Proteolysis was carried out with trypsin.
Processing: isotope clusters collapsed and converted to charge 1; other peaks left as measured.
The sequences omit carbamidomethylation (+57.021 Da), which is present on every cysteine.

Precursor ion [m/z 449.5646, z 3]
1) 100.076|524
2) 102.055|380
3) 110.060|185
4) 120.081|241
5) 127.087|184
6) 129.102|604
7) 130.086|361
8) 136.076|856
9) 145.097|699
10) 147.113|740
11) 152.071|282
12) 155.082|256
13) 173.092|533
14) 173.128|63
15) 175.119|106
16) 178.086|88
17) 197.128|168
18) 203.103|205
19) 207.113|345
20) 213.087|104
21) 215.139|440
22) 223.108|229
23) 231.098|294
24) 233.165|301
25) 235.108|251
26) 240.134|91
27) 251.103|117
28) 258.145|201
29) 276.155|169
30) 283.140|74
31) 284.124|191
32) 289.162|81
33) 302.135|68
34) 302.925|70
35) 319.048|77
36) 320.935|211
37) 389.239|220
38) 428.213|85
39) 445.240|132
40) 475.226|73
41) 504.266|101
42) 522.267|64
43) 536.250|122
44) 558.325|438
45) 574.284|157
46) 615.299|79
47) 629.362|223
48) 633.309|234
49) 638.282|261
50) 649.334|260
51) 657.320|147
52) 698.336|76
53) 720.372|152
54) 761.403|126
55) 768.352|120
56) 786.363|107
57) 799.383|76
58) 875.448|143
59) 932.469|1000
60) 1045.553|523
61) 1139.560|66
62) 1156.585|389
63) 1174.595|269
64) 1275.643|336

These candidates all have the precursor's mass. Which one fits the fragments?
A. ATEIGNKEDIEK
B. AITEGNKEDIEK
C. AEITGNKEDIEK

Choice A, ATEIGNKEDIEK.

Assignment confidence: 99%
Assigned peaks: 932.469 y8; 147.113 y1; 145.097 a2; 129.102 y1-H2O; 173.092 b2; 1045.553 y9; 1156.585 y10-H2O; 102.055 imm. E; 130.086 y1-NH3; 1275.643 y11; 231.098 internal-TE; 1174.595 y10; 155.082 b2-H2O; 633.309 y5; 389.239 y3; 203.103 internal-TE-CO; 258.145 y2-H2O; 284.124 b3-H2O; 276.155 y2; 875.448 y7; 761.403 y6; 213.087 internal-TE-H2O; 504.266 y4; 615.299 y5-H2O; 302.135 b3